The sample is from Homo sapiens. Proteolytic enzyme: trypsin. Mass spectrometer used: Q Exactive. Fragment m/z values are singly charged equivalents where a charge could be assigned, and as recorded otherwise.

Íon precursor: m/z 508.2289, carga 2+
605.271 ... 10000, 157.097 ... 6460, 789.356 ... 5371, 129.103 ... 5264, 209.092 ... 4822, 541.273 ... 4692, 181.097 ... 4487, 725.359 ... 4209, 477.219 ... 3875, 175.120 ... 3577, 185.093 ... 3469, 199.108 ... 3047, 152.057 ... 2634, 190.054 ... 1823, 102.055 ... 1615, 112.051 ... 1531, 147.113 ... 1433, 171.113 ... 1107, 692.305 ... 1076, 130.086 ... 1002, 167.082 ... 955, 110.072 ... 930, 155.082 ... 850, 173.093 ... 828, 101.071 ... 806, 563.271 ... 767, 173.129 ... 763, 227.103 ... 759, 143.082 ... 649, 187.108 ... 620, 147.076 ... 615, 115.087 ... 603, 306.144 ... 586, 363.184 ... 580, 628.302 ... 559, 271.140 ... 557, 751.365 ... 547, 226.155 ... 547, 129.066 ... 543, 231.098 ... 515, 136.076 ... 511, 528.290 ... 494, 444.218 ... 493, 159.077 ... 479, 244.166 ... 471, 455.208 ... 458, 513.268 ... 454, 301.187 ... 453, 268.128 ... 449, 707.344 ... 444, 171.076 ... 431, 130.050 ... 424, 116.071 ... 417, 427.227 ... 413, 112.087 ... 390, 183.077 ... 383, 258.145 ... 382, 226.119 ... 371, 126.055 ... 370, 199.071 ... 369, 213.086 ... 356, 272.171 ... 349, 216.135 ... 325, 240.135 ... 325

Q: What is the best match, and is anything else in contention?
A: EPPSPGM(+15.99)ER, fairly high

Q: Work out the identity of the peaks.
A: 175.120 y1 +R, 605.271 y5, 692.305 y6 +S, 789.356 y7 +P, 227.103 b2 +EP, 444.218 y4-CH4SO, 541.273 y5-CH4SO, 628.302 y6-CH4SO, 725.359 y7-CH4SO, 209.092 b2-H2O, 306.144 b3-H2O, 102.055 a1, 199.108 a2, 112.087 imm(R-NH3)

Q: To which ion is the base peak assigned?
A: mz=605.271; ion=y5; description=the last 5 residues (PGMER), charge 1+

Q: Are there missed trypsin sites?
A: There are none.

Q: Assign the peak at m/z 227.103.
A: Assignment for m/z 227.103: b2, i.e. the first 2 residues (EP), charge 1+.